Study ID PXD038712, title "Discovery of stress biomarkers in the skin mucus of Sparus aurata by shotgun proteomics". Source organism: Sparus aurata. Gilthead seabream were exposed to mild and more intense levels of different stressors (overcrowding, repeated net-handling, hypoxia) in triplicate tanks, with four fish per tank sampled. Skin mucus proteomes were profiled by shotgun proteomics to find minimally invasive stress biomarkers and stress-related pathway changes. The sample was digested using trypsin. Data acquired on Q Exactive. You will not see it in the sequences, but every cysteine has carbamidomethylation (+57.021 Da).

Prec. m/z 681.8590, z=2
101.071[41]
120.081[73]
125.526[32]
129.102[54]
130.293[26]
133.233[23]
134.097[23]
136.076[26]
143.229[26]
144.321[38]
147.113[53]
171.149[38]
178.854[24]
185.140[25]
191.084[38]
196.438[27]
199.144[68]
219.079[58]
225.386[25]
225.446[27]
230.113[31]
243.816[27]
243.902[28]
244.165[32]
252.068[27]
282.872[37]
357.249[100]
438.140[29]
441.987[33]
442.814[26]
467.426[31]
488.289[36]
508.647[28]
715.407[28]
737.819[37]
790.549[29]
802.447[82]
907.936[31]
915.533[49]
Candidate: M(ox)ATQLSGAVMPIK, 0.99
Molecular formula: C58H103N15O18S2 | Precursor error: -0.9 ppm | Cleavages seen: 6 of 12 | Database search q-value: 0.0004 | Taxon: Sparus aurata
Identified fragments: 147.113 is y1; 357.249 is y3; 488.289 is y4; 802.447 is y8; 915.533 is y9; 219.079 is b2; 129.102 is y1-H2O; 191.084 is a2; 101.071 is immonium Q